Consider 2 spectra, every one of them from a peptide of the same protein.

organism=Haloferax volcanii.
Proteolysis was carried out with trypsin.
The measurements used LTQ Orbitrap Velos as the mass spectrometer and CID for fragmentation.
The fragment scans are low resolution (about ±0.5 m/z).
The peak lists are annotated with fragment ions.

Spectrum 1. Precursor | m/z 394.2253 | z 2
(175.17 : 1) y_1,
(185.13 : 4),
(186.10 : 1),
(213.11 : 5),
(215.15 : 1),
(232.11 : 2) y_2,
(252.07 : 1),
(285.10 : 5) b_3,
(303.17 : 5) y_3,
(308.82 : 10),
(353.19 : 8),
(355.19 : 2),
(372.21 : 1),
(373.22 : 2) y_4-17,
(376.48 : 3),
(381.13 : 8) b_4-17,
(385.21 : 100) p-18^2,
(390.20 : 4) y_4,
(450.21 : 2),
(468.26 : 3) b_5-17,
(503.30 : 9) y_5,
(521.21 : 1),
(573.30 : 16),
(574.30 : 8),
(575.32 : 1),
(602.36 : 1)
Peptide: QGVISAGR
Match confidence: near certain
Next best: none in contention

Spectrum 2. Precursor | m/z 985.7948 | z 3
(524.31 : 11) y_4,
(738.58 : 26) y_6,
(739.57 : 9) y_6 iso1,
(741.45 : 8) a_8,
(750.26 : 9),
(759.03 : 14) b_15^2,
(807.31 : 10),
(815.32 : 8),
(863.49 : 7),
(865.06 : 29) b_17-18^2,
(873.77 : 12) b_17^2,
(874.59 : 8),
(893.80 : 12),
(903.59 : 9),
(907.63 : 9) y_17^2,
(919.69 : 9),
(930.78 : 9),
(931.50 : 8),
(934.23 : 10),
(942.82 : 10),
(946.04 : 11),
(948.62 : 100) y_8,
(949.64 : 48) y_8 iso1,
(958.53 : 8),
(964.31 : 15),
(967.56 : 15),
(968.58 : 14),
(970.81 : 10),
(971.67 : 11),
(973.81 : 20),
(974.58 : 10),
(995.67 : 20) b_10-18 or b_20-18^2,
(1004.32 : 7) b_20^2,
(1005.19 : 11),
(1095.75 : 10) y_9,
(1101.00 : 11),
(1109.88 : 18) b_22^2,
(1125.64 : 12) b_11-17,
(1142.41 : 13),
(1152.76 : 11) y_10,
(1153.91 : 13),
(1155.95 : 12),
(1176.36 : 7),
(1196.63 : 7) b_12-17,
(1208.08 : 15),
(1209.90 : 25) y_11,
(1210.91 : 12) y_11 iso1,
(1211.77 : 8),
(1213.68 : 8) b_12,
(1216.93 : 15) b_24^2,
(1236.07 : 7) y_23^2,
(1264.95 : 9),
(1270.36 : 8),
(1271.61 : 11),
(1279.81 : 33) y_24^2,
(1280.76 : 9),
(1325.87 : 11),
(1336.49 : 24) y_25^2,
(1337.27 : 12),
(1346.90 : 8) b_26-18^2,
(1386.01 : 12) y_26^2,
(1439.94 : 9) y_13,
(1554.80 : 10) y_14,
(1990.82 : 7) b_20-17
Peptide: QGVISAGRDEEAGMDDDGGFPITIDYVK
Match confidence: near certain
Next best: none in contention

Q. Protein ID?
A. Uracil phosphoribosyltransferase (upp, A0A558GEF9).

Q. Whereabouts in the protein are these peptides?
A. QGVISAGR (104-111), QGVISAGRDEEAGMDDDGGFPITIDYVK (104-131).

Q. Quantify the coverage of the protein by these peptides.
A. That is 28 of 226 residues, so 12%.